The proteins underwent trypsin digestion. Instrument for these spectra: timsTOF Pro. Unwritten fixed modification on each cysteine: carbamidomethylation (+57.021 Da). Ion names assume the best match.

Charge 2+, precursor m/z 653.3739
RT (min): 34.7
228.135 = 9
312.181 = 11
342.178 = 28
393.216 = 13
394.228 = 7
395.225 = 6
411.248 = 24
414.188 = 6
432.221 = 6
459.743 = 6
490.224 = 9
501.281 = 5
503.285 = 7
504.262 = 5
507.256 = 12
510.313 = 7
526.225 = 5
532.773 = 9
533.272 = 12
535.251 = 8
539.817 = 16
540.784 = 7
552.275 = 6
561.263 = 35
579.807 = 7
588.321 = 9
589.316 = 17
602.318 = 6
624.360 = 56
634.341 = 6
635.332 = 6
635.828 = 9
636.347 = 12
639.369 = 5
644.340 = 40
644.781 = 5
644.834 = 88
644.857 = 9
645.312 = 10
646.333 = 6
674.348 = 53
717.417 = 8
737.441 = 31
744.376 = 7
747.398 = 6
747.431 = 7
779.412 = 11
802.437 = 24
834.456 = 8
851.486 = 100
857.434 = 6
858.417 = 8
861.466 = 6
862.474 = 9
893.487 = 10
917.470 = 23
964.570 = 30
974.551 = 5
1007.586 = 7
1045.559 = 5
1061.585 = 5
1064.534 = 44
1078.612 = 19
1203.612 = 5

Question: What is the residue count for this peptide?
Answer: Peptide length = 11 residues.

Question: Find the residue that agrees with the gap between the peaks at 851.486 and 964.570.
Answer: Here the gap is 113.084, a match for leucine or isoleucine (L/I) with its residue mass of 113.084.

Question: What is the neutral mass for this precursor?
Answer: Evaluating 2 × (m/z − 1.00728) gives 1304.733 Da.

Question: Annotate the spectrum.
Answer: 312.181 is y2, 411.248 is y3, 510.313 is y4, 624.360 is y5, 737.441 is y6, 851.486 is y7, 964.570 is y8, 1078.612 is y9, 228.135 is b2, 342.178 is b3, 834.456 is y7-NH3, 1061.585 is y9-NH3, 588.321 is y10-NH3^2, 552.275 is b5-NH3, 779.412 is b7-NH3, 644.857 is precursor-NH3^2

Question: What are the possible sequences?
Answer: {"LNNININVVHR": 0.99}

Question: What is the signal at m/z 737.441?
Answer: m/z 737.441 is due to y6, that is, the last 6 residues (INVVHR), charge 1+.

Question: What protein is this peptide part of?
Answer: Small subunit processome component 20-like protein (EDS130_LOCUS36929, A0A815M059, Adineta ricciae), residues 27 to 37 (shared; other genes: 10).